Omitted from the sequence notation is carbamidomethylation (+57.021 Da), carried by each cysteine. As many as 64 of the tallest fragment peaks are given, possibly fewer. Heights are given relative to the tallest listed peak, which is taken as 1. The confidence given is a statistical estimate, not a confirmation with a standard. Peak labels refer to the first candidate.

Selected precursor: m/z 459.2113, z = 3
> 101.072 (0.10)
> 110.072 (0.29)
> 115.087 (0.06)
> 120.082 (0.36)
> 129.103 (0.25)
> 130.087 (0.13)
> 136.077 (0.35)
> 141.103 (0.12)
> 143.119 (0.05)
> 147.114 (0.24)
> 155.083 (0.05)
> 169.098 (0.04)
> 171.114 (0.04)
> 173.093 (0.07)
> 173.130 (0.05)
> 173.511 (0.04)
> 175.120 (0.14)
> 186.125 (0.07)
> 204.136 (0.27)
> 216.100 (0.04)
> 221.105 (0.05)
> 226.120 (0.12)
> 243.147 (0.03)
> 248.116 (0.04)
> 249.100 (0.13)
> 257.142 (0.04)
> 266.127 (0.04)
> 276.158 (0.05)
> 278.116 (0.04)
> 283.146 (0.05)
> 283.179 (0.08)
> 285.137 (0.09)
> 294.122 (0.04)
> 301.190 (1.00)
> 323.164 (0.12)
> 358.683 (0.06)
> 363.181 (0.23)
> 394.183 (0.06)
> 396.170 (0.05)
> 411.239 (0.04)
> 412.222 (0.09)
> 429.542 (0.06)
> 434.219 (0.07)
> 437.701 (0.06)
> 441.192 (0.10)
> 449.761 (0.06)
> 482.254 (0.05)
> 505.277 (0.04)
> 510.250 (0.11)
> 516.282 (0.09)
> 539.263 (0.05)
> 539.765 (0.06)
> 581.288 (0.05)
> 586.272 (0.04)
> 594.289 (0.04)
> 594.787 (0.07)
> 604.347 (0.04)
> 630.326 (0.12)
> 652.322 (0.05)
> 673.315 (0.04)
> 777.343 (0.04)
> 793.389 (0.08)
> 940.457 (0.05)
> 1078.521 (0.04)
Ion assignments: [(120.082, "immonium F"), (129.103, "y1-18"), (130.087, "y1-17"), (136.077, "immonium Y"), (147.114, "y1"), (226.120, "b2-17"), (243.147, "b2"), (394.183, "y6^2"), (510.250, "y4"), (673.315, "y5")]
ID: KNCWNYDFTK (0.99)
Monoisotopic mass: 1374.6027 Da
Precursor mass error: +6.8 ppm
Share of listed intensity explained: 26%
Cleavages seen: 5 of 9
Neutral mass: 1374.612 Da
Order taken from the database: K1-N2, C3-W4, D7-T9

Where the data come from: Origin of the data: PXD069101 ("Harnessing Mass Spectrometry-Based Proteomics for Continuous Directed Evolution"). The origin of the sample is Saccharomyces cerevisiae. Recorded for this sample: method: nano C18 LC, Orbitrap Fusion DDA, label-free. Proteolytic enzyme: trypsin. The data were collected using HCD fragmentation.